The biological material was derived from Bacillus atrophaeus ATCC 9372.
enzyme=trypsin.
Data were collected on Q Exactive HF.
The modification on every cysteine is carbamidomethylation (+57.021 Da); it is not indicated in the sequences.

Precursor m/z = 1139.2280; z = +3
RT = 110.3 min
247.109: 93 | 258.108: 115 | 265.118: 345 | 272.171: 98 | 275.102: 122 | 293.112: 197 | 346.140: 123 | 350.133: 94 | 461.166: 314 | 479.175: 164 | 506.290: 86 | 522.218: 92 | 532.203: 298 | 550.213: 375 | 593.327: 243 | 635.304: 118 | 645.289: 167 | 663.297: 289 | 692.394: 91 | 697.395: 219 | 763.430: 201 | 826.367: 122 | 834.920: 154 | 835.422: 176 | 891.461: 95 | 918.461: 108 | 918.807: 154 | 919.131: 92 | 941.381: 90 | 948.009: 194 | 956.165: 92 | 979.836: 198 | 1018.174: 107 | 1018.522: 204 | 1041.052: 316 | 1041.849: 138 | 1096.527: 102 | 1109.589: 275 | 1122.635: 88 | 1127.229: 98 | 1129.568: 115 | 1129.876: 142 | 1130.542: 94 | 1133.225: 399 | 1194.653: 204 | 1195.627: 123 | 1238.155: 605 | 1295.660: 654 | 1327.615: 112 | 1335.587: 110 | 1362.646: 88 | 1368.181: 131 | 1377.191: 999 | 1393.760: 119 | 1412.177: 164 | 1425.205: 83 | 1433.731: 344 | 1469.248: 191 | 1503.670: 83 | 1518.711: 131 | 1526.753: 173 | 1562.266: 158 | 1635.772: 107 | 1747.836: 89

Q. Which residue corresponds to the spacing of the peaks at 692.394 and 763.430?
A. With a residue mass of 71.037, alanine (A) matches the gap of 71.036.

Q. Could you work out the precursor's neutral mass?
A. 3414.662 Da, which is the difference m/z − 1.00728 multiplied by 3.

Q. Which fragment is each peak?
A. 258.11 = int(ADA), 265.12 = a2, 275.10 = b2-H2O, 293.11 = b2, 346.14 = b3-H2O, 350.13 = int(YAD), 461.17 = b4-H2O, 479.18 = b4, 506.29 = y5, 522.22 = a5, 532.20 = b5-H2O, 550.21 = b5, 593.33 = y6, 635.30 = a6, 645.29 = b6-H2O, 663.30 = b6, 692.39 = y7, 697.40 = y13++, 763.43 = y8, 826.37 = b7, 834.92 = y15++, 835.42 = y15++ isotope, 891.46 = y16++, 941.38 = b8, 948.01 = y17++, 1018.17 = y28+++, 1041.05 = y19++, 1109.59 = y20++, 1122.64 = y11, 1129.57 = y21-NH3++, 1133.23 = precursor-H2O+++, 1194.65 = y22++, 1238.16 = y23++, 1295.66 = y24++, 1335.59 = b12, 1362.65 = b24++, 1368.18 = y25-H2O++, 1377.19 = y25++, 1393.76 = y13, 1412.18 = b25++, 1425.21 = y26-NH3++, 1433.73 = y26++, 1469.25 = y27++, 1503.67 = b14-H2O, 1518.71 = b28-H2O++, 1526.75 = y28++, 1562.27 = y29++, 1747.84 = b16

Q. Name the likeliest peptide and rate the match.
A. EYADALYDSLGHSVLICDRDVFIAVSGSSKK (99%)